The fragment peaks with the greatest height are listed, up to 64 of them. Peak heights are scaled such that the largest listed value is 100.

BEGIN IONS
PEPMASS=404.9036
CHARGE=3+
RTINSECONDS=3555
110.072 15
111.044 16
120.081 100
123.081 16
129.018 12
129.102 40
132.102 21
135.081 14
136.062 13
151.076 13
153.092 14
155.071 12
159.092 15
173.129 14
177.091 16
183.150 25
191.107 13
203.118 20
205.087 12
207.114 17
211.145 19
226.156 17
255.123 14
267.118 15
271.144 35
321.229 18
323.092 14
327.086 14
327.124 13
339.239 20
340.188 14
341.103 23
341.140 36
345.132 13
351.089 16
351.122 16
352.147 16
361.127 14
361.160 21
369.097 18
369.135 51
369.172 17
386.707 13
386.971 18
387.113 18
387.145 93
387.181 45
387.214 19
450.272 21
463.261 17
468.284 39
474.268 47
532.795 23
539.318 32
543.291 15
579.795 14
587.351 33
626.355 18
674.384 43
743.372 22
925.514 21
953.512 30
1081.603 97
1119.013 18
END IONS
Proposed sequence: KPIEASIRGEL
Est. probability: 99%
Modifications: none
Molecular formula: C53H93N15O17
Theoretical neutral mass: 1211.6874 Da
Error: +1.3 ppm
Matched intensity: 29%
Bond coverage: 7 of 10
Source protein: Annexin A6 (ANXA6, P08133)
Location: 224-234
Organism: Homo sapiens
Observed mass: 1211.689 Da
Residues whose order the peaks leave open: K1-P2, R8-E10
Fragment matches: y1 132.102, b2 226.156, b3-18 321.229, b3 339.239, PIE internal 340.188, b4-18 450.272, b4 468.284, y4 474.268, b10-17(2+) 532.795, b5 539.318, y5 587.351, b6 626.355, y6 674.384, b10 1081.603

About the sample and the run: organism=Homo sapiens. Sample conditions: material: primary tumor tissue (colon); clinical group: colorectal adenocarcinoma; extract: HLA class I peptides (W6/32 immunoprecipitation). Prep note: protease digestion skipped. Spectrometer: Orbitrap Ascend.